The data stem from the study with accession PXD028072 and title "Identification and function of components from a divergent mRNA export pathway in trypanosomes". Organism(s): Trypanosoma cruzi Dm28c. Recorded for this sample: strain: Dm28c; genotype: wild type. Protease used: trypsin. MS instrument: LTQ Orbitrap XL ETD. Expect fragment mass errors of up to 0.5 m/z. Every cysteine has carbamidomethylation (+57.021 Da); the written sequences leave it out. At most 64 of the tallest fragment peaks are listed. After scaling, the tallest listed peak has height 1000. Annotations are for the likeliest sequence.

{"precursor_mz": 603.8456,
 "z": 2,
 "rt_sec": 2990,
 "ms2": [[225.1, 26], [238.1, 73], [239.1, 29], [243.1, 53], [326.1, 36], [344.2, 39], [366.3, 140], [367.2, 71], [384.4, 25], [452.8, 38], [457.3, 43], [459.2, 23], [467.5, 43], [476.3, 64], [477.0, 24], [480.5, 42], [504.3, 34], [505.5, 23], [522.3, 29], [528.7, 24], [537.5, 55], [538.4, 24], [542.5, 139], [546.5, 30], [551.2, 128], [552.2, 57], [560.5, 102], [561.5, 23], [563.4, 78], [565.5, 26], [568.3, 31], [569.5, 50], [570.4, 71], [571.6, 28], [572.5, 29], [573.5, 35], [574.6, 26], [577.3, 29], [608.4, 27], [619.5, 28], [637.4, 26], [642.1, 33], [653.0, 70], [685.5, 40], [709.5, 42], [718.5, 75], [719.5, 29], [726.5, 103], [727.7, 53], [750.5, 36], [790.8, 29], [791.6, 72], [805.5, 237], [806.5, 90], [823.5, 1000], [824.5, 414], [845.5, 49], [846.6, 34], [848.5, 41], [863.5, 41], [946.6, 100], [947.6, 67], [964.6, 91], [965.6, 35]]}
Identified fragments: 243.1: y2; 344.2: y3; 457.3: y4; 726.5: y7; 823.5: y8; 637.4: b6; 750.5: b7; 863.5: b8; 964.6: b9; 551.2: b10²⁺; 225.1: y2-H2O; 805.5: y8-H2O; 238.1: b2-H2O; 366.3: b3-H2O; 845.5: b8-H2O; 946.6: b9-H2O; 542.5: b10-H2O²⁺; 727.7: y7+i; 806.5: y8-H2O+i; 824.5: y8+i; 846.6: b8-H2O+i; 965.6: b9+i
Ranked matches:
#1 [+27.9949]-NLKPGVLLTHS (prob. 75%)
Measured neutral mass: 1205.677 Da